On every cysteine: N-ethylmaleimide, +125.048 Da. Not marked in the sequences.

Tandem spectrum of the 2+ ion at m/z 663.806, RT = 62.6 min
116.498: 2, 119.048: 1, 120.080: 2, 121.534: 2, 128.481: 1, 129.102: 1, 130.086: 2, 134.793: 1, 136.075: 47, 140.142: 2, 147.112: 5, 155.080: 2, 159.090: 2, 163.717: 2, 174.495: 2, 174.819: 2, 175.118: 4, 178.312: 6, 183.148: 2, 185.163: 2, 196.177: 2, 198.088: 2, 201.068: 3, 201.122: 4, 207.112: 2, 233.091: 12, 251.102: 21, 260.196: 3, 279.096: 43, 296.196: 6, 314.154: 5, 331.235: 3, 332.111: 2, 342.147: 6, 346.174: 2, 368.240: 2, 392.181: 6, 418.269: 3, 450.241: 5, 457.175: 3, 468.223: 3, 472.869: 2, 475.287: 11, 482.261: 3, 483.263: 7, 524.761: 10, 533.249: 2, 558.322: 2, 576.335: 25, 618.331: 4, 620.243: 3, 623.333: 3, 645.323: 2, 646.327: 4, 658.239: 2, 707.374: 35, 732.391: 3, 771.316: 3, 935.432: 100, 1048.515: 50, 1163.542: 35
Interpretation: YDICMTGSALK (0.99)
Mods: only the fixed ones
Calculated mass: 1325.5996 Da
Cleavages seen: 10 of 10
Observed mass: 1325.597 Da
Annotation:
ion	m/z
y8	935.432
y9	1048.515
imm(Y)	136.075
b2	279.096
y10	1163.542
y7	707.374
y6	576.335
a2	251.102
y5	475.287
y9++	524.761
IC internal	342.147
b3	392.181
IC-CO internal	314.154
y1	147.112
y2	260.196
DIC internal	457.175
y3	331.235
b4	620.243
y8++	468.223
y4	418.269
y1-NH3	130.086
y6-H2O	558.322
y1-H2O	129.102

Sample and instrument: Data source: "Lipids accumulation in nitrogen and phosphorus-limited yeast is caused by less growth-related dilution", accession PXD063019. Organisms in this study: Yarrowia lipolytica and Rhodotorula toruloides. Experimental condition: strain: IFO0880; material: cells; method: label-free data-dependent acquisition, Orbitrap Fusion Lumos. Cleavage enzyme: trypsin. Fragmentation type: HCD.